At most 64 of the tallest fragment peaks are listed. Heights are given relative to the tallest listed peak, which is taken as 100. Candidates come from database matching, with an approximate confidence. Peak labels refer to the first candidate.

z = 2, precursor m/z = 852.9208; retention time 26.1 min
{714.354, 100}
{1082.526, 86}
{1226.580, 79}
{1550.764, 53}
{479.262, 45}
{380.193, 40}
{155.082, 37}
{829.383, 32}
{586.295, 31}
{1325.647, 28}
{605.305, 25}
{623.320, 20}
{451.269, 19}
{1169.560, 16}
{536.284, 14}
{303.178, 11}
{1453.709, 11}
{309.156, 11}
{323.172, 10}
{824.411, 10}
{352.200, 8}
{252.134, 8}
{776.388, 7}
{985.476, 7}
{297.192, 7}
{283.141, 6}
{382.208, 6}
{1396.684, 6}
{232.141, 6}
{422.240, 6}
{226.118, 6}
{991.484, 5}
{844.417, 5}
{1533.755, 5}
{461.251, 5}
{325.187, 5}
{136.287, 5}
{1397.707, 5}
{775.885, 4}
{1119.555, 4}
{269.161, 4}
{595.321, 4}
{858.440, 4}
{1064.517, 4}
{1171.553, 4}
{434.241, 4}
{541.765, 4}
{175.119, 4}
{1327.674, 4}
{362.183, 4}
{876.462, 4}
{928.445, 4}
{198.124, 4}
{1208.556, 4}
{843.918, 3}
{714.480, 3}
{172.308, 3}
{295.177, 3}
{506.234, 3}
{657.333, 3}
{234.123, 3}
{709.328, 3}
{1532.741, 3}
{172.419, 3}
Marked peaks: 175.119 (y1 +R), 232.141 (y2 +G), 303.178 (y3 +A), 586.295 (y6 +PGE), 657.333 (y7 +A), 714.354 (y8 +G), 829.383 (y9 +N[+0.9840]), 928.445 (y10 +V), 985.476 (y11 +G), 1082.526 (y12 +P), 541.765 (y12++), 1169.560 (y13 +S), 1226.580 (y14 +G), 1325.647 (y15 +V), 1396.684 (y16 +A), 1453.709 (y17 +G), 1550.764 (y18 +P), 775.885 (y18++), 824.411 (y19++ +P), 155.082 (b2 +GP), 252.134 (b3 +P), 309.156 (b4 +G), 380.193 (b5 +A), 479.262 (b6 +V), 536.284 (b7 +G), 623.320 (b8 +S), 876.462 (b11 +PGV), 991.484 (b12 +N[+0.9840]), 1119.555 (b14 +GA), 1064.517 (y12-H2O), 1208.556 (y14-H2O), 1532.741 (y18-H2O), 234.123 (b3-H2O), 362.183 (b5-H2O), 461.251 (b6-H2O), 605.305 (b8-H2O), 858.440 (b11-H2O), 352.200 (a5), 451.269 (a6), 595.321 (a8), 843.918 (prec-H2O++), 226.118 (PGA internal), 283.141 (GAPG internal), 323.172 (PPGA internal), 325.187 (PGAV internal), 382.208 (PGAVG internal), 422.240 (PPGAV internal), 776.388 (y18++ isotope), 844.417 (prec-H2O++ isotope), 1533.755 (y18-H2O isotope)
Sequences that fit:
#1 GPPGAVGSPGVN[+0.9840]GAPGEAGR: 0.99
Modified residues: deamidation on N12
Elemental formula: C71H113N23O26
Share of listed intensity explained: 94%
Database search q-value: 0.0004
Protein: Collagen alpha-2(I) chain (Col1a2, Q01149)
Species: Mus musculus
Measured neutral mass: 1703.827 Da

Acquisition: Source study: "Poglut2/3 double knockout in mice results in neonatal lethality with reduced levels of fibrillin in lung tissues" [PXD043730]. Organism(s): Mus musculus. The study tests how loss of POGLUT2/3-mediated O-glucosylation affects fibrillins and other extracellular matrix proteins in mice. Primary fibroblasts from Poglut2/3 double knockout and wild-type mice were cultured, and conditioned medium and deposited extracellular matrix were analysed by glycoproteomics and label-free proteomics. The digestion used trypsin. Spectra were acquired by HCD fragmentation; the instrument was Q Exactive.